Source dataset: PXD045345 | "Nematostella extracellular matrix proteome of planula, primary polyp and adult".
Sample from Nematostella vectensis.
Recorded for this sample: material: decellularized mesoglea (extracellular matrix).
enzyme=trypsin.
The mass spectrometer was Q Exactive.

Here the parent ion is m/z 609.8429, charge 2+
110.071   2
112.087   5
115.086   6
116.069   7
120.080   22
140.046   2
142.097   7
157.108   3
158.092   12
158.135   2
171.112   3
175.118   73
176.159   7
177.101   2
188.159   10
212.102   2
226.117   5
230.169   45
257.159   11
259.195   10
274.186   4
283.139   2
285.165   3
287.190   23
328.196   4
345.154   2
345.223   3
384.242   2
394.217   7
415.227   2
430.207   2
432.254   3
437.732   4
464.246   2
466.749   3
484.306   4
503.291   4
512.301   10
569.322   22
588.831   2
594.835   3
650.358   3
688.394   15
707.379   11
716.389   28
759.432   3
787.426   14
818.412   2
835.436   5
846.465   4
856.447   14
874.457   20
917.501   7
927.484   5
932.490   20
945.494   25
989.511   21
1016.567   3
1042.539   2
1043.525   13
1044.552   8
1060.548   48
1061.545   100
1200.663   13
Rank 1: [+229.1629]-GPQGFASAVR (0.99)
Monoisotopic mass: 1217.6720 Da
Protein: Pyruvate carboxylase (NEMVEDRAFT_v1g178585, A7RIZ1)
Protein positions: 567-576
Residues whose order the peaks leave open: none
Marked peaks: y1 175.118; y2 274.186; y3 345.223; y4 432.254; y5 503.291; y6 650.358; y7 707.379; y8 835.436; y9 932.490; y9^2+ 466.749; b1 287.190; b2 384.242; b3 512.301; b4 569.322; b5 716.389; b6 787.426; b7 874.457; b8 945.494; y1-H2O 157.108; y1-NH3 158.092; y2-NH3 257.159; y3-NH3 328.196; y4-NH3 415.227; y8-NH3 818.412; b7-H2O 856.447; b8-H2O 927.484; a1 259.195; a3 484.306; a5 688.394; a6 759.432; a7 846.465; a8 917.501; AV internal 171.112; PQ internal 226.117; PQG internal 283.139; PQGF internal 430.207; R-NH3 immonium 112.087; F immonium 120.080; whole tag 230.169